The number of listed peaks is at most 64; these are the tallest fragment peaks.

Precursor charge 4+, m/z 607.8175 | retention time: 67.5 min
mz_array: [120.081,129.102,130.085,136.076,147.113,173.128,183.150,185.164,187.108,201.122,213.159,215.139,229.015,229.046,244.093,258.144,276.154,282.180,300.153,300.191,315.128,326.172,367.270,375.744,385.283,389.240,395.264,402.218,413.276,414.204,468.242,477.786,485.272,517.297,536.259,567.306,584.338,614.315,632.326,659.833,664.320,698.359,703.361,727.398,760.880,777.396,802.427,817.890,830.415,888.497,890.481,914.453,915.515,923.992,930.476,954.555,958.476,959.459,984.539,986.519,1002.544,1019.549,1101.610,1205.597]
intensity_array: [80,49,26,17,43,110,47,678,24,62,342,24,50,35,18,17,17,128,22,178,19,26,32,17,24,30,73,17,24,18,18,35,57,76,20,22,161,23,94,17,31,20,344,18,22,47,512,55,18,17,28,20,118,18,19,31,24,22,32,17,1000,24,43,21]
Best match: KNEIVPIDSNLDAEILQDHHK
Assignment confidence: 90%
Runners-up: none
Modified residues: none | Mass error: +0.6 ppm | Matched intensity: 12% | Bonds covered: 10 of 20 | Protein match: Nesprin-1 (SYNE1, Q8NF91) | Precursor neutral mass: 2427.241 Da
Fragment annotation: b5 (584.34), b4 (485.27), y14²⁺ (817.89), y1-H2O (129.10), y6 (777.40), y1 (147.11), y5 (664.32), y7 (890.48), y1-NH3 (130.09), b5-NH3 (567.31), b14-H2O²⁺ (760.88), y10 (1205.60), y4 (536.26), y16-NH3²⁺ (914.45), b4-NH3 (468.24), y11²⁺ (659.83)
Apparently also in the isolation window: LVSIVADQLEK, charge 2, m/z 607.85; its peaks: b2 (213.16), y2 (276.15), b3 (300.19), y3 (389.24), b4 (413.28), y4 (517.30), y5 (632.33), y6 (703.36), y7 (802.43), y8 (915.52), y9 (1002.54), y10 (1101.61)

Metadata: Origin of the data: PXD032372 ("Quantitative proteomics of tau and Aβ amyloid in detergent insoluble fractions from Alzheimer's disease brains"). Derived from Homo sapiens. Sample details: material: frontal cortex; clinical group: Alzheimer's disease. The proteins underwent trypsin digestion. The peptide ions were fragmented by HCD; the mass spectrometer was Orbitrap Eclipse.